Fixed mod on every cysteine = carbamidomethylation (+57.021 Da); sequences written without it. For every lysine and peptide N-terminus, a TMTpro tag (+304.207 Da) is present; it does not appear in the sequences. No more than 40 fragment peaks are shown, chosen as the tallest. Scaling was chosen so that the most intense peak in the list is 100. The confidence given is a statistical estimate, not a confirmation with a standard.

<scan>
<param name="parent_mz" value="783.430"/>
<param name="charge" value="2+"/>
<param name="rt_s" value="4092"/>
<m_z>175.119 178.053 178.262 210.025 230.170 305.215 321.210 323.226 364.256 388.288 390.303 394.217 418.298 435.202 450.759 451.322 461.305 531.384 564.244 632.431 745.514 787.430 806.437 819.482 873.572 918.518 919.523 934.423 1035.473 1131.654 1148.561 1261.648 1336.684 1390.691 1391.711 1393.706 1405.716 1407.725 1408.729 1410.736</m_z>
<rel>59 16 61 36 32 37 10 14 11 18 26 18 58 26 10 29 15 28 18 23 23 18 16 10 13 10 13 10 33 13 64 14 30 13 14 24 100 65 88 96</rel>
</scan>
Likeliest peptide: IITLQEEMER, probability 0.99
PTMs: only the fixed ones; Intensity explained: 36%; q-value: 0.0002; Protein: Protein RUFY3 (Rufy3, Q9D394); Position in protein: 306-315; Taxon: Mus musculus; Order not fixed by the main ion series: M8-E9
Peak assignments: 175.119: y1 | 305.215: intact tag | 390.303: a1 | 418.298: b1 | 435.202: y3 | 531.384: b2 | 564.244: y4 | 632.431: b3 | 745.514: b4 | 873.572: b5 | 934.423: y7 | 1035.473: y8 | 1131.654: b7 | 1148.561: y9

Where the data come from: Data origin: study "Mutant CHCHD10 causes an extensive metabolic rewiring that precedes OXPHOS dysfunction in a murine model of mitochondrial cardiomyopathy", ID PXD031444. The sample originates from Mus musculus. The sample: material: heart. For digestion, trypsin was used. Acquisition details: instrument Orbitrap Fusion Lumos, fragmentation HCD.